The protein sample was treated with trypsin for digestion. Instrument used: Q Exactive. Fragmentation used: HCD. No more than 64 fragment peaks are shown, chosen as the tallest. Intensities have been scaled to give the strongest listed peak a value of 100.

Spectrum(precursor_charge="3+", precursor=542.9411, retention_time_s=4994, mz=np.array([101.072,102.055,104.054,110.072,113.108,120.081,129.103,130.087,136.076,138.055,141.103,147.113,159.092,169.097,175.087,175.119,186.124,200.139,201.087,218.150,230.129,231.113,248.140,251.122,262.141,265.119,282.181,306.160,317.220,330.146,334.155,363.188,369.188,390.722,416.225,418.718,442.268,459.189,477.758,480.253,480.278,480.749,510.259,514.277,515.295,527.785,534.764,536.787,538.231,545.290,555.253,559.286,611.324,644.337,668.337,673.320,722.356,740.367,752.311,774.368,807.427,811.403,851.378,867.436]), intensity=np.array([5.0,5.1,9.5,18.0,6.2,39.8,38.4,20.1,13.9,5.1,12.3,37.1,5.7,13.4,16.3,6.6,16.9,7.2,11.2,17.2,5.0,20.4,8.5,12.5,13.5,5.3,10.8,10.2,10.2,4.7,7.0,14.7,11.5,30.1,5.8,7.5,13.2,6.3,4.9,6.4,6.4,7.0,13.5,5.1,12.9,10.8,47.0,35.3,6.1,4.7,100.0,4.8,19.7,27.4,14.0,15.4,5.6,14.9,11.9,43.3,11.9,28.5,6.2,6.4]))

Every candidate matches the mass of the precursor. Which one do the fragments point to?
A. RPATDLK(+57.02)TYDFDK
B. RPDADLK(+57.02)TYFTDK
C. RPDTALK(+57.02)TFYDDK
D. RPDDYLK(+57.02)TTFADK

B, peptide RPDADLK(+57.02)TYFTDK. For the b and y ions, the match counts are 2 for A, 12 for B, 3 for C and 4 for D.

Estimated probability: 0.90
What each peak is: 120.081 [immonium F], 129.103 [y1-H2O], 130.087 [y1-NH3], 136.076 [immonium Y], 147.113 [y1], 262.141 [y2], 265.119 [int(TY)], 363.188 [y3], 369.188 [b3], 418.718 [b7-NH3²⁺], 477.758 [b8²⁺], 510.259 [y4], 527.785 [y8-H2O²⁺], 536.787 [y8²⁺], 538.231 [b5-NH3], 555.253 [b5], 559.286 [b9²⁺], 668.337 [b6], 673.320 [y5], 774.368 [y6]